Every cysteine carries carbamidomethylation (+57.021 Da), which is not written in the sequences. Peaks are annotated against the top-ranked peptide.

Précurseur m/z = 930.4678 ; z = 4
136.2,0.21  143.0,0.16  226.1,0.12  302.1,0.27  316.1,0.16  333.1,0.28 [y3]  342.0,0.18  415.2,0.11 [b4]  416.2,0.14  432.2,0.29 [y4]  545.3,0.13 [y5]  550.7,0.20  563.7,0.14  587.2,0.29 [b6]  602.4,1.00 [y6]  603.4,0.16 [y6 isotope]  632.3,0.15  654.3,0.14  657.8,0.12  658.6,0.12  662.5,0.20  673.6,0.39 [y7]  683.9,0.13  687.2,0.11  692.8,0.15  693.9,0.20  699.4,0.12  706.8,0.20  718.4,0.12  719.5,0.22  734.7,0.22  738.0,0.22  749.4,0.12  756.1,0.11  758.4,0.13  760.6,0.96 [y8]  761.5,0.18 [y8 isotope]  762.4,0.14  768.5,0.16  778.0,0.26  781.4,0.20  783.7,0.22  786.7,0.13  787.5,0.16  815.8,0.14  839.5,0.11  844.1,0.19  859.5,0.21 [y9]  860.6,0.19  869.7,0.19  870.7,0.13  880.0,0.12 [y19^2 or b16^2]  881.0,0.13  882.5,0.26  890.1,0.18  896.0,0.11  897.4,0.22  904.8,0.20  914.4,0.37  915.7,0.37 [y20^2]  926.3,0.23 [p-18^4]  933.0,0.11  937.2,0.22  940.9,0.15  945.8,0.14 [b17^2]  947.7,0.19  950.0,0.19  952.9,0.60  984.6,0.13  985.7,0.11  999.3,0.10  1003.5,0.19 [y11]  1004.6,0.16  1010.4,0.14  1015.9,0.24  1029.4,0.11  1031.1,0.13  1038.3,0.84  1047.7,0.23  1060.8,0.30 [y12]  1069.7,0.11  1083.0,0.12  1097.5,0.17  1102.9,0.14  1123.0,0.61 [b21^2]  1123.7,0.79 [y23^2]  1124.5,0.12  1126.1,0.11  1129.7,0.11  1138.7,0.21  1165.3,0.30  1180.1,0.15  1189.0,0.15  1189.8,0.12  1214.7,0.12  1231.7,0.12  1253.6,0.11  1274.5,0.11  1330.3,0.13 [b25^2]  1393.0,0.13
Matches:
#1 AVPFGDSDKMRPGDWVMAIGNPFGLGGSVSAGIVSAR (prob. 0.99)
Mods: none
Formula: C164H256N46O49S2
Mass error: +0.7 ppm
Bonds covered: 14 of 36
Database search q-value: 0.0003
Precursor neutral mass: 3717.842 Da
Order taken from the database: A1-F4, G5-D6, S7-D14, W15-M17, A18-N21, P22-L25, G27-S28, S35-R37

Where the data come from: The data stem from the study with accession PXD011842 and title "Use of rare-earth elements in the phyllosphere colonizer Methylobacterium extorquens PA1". Taxon: Methylorubrum extorquens PA1. The protease used was trypsin. How were the spectra acquired? On Orbitrap Fusion, using HCD. Low-resolution MS/MS; allow 0.5 m/z on fragment masses.